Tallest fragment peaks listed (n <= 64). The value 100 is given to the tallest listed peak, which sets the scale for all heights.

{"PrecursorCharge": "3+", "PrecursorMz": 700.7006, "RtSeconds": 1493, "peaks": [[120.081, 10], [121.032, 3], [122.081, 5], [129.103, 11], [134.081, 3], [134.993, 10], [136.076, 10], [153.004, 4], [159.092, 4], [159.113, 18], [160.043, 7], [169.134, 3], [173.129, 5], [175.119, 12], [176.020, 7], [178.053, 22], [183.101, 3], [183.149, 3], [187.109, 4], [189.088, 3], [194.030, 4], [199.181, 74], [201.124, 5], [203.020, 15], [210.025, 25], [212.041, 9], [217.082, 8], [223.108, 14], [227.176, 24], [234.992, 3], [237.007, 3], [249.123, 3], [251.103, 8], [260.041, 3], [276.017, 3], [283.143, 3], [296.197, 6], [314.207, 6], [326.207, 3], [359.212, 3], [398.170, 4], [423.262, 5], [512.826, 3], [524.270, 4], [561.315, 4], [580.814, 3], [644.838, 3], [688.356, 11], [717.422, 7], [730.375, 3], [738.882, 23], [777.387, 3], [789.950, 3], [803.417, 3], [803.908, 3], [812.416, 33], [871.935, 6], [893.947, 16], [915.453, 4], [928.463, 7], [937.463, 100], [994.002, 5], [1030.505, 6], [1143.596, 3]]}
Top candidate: LISYFTSQLSQDRVTWR
Estimated confidence: 99%
Formula: C95H146N26O28; Mass error: -0.0 ppm; Source protein: Nephrocystin-3 (Nphp3, Q14BM5); Position in protein: 723-739; Precursor neutral mass: 2099.080 Da
Fragment annotation:
y15 2+ 937.463
a2 199.181
b7 812.416
b2 227.176
y12 2+ 738.882
y14 2+ 893.947
internal-SY-CO 223.108
y1 175.119
y11 2+ 688.356
immonium F 120.081
immonium Y 136.076
internal-SY 251.103
y5 717.422
y15-H2O 2+ 928.463
b3-H2O 296.197
b3 314.207
y8-NH3 1030.505
internal-IS 201.124
y16 2+ 994.002
internal-IS-CO 173.129
immonium W 159.092
internal-SYF 398.170
y8 2+ 524.270
y4 561.315
y5 2+ 359.212
internal-TS 189.088
y13-NH3 2+ 803.908
y10 2+ 644.838
internal-FT 249.123
y12-NH3 2+ 730.375
y9-NH3 1143.596
y9 2+ 580.814
y13-H2O 2+ 803.417

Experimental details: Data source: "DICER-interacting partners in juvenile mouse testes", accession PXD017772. The sample was sourced from Mus musculus. The sample: material: testis lysate; time: 17-18 days postpartum; treatment: anti-DICER immunoprecipitation; extract: immunoprecipitate, on-bead trypsin digest. Protein cleavage by trypsin. The measurements used Q Exactive HF-X as the mass spectrometer and HCD for fragmentation.